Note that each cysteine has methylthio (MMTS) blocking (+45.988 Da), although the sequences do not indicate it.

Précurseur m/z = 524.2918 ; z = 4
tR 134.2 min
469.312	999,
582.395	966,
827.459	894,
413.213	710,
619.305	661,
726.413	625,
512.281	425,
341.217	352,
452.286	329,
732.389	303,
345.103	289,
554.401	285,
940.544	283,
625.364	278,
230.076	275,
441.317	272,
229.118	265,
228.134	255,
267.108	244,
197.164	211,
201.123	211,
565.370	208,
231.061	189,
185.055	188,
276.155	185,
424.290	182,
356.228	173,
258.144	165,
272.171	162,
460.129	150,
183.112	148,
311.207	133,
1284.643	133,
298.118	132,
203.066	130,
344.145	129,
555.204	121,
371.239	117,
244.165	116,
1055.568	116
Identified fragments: 469.312 b(4), 582.395 b(5), 827.459 y(7), 413.213 y(3), 726.413 y(6), 512.281 y(4), 341.217 int(LNL), 452.286 b(4)-NH3, 345.103 int(DDGG), 554.401 a(5), 940.544 y(8), 625.364 y(5), 230.076 int(DGG), 441.317 a(4), 229.118 int(LD), 228.134 int(LN), 267.108 int(HE), 201.123 int(LD-CO), 565.370 b(5)-NH3, 231.061 int(DD), 276.155 y(2), 356.228 b(3), 258.144 y(2)-H2O, 1284.643 y(12), 203.066 int(DD-CO), 344.145 int(LDD), 1055.568 y(9)
Ranked matches:
1. KLNLILDDGGDLTTLVHEK (99%)
Mods: none
Monoisotopic mass: 2093.1368 Da
Explained intensity: 78%
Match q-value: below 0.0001
Protein: Adenosylhomocysteinase (SAH1, P39954)
Residues: 127-145
Measured neutral mass: 2093.138 Da
Order not fixed by the main ion series: K1-N3, L6-D7, D8-G10, E18-K19

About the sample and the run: The biological source of the sample is Saccharomyces cerevisiae. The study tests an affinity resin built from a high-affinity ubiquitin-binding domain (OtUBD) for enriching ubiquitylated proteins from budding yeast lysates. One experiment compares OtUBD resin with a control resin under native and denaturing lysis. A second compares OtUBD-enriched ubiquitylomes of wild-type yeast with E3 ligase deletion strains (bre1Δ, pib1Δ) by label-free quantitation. Proteins were proteolysed with trypsin. The mass spectrometer was Q Exactive.